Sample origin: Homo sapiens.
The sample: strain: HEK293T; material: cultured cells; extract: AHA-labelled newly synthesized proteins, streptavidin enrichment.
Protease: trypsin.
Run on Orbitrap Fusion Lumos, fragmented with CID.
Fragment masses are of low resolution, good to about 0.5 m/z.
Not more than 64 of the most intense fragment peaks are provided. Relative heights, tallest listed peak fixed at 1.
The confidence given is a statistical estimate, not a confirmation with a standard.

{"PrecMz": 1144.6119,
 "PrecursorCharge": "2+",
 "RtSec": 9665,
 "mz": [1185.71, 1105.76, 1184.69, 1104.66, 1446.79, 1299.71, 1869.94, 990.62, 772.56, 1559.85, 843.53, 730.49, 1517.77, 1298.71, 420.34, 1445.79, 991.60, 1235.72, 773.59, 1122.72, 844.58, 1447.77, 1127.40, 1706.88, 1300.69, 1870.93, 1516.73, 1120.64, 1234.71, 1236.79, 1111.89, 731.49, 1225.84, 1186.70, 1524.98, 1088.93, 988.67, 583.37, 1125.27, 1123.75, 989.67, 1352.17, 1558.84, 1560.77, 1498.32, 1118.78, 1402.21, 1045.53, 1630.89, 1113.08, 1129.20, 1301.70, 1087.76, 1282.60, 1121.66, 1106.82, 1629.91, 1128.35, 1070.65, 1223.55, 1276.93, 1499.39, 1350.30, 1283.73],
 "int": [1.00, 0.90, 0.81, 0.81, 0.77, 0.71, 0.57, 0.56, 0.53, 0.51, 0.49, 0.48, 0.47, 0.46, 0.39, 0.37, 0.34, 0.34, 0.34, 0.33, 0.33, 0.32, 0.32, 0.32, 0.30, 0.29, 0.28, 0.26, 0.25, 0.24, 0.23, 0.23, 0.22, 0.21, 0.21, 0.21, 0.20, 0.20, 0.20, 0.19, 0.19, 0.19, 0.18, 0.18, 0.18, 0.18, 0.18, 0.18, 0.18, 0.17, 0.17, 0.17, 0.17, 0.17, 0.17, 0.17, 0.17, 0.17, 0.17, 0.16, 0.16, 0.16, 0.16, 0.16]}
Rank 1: (tmtpro)-DYFLFNPVTDIEEIIR (confidence 99%)
Modified residues: a TMTpro tag on the N-terminus; Precursor error: +1.4 ppm; From protein: Mitochondrial adenyl nucleotide antiporter SLC25A24 (SLC25A24, Q6NUK1); Position in protein: 149-164; Species: Homo sapiens; Residues the ladder does not order: T9-D10, E12-R16
Assigned peaks: 1184.69: y(10), 1104.66: b(6), 990.62: b(5), 772.56: y(6), 843.53: b(4), 730.49: b(3), 1298.71: y(11), 420.34: b(1), 1445.79: y(12), 991.60: b(5)+i, 773.59: y(6)+i, 844.58: b(4)+i, 1516.73: b(10), 731.49: b(3)+i, 988.67: y(8), 583.37: b(2), 1558.84: y(13), 1630.89: b(11)+i, 1087.76: y(9), 1629.91: b(11), 1070.65: y(9)-NH3